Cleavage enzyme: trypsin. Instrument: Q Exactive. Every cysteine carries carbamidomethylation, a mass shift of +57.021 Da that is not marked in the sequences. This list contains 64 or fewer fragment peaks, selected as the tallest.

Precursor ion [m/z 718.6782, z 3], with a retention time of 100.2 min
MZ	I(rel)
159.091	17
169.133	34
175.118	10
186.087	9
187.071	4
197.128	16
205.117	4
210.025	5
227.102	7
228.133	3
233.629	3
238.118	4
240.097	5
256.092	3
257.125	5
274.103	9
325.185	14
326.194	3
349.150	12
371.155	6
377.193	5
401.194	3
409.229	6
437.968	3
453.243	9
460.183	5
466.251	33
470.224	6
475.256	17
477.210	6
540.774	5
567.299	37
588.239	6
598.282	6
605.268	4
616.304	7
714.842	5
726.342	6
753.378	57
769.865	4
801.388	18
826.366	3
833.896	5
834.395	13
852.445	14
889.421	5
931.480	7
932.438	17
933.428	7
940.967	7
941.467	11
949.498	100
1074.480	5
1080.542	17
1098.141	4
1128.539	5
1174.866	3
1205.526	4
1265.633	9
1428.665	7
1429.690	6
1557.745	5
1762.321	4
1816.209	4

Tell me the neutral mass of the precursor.
2153.013 Da = 3 × (m/z − 1.00728).

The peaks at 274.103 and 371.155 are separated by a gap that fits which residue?
Peak-to-peak difference 97.052; matches proline (P), residue mass 97.053.

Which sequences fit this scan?
SGEPVQQYGQMPVWTGPHR
Confidence: 99%

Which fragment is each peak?
y8: 949.498
y6: 753.378
y5: 567.299
internal PV-CO: 169.133
y4: 466.251
imm. W: 159.091
y16-NH3²⁺: 932.438
y9: 1080.542
y8²⁺: 475.256
internal PV: 197.128
internal PVQ: 325.185
y7: 852.445
y14-NH3²⁺: 834.395
internal QYG: 349.150
y16²⁺ isotope: 941.467
y1: 175.118
y11: 1265.633
b3: 274.103
internal GQ: 186.087
internal PVQQ: 453.243
y16²⁺: 940.967
internal EP: 227.102
y12: 1428.665
y8-H2O: 931.480
internal PVQQY: 616.304
b5: 470.224
b4: 371.155
b7: 726.342
b6: 598.282
y3: 409.229
internal QQYG: 477.210
b10: 1074.480
y14-H2O²⁺: 833.896
y9²⁺: 540.774
internal QQ: 257.125
y12²⁺: 714.842
y6²⁺: 377.193
b11: 1205.526
internal GE: 187.071
y13-H2O²⁺: 769.865
y3²⁺: 205.117
y4²⁺: 233.629
b3-H2O: 256.092
internal VQ: 228.133